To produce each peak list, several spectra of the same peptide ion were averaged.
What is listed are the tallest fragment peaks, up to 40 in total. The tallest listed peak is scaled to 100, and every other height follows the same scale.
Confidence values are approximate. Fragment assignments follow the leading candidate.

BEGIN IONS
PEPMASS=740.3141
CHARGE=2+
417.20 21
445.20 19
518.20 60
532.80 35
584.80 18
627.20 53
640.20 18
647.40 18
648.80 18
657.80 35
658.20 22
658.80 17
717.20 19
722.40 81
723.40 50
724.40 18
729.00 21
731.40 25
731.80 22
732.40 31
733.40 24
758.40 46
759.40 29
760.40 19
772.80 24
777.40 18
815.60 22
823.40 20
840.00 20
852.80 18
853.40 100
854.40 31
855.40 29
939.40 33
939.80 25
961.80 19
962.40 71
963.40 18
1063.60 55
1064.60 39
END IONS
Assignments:
  417.20 b4
  518.20 y4
  627.20 b6
  647.40 y5-H2O or y11^2+
  657.80 b12^2+
  722.40 y6
  731.40 precursor-H2O^2+
  758.40 b7
  759.40 b7 M+1
  853.40 y7
  854.40 y7 M+1
  962.40 b9
  963.40 b9 M+1
  1063.60 y9
  1064.60 y9 M+1
Ranking:
1. ADDDPIMGFHQSF - 0.99
PTMs: none | Calculated monoisotopic mass: 1478.6136 Da | Share of listed intensity explained: 54% | Order not shown by the fragments: A1-D4, P5-I6, G8-F9, H10-S12

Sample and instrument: Taxonomy: Danio rerio. The data were collected using CID fragmentation. Fragment m/z values are accurate only to about 0.5.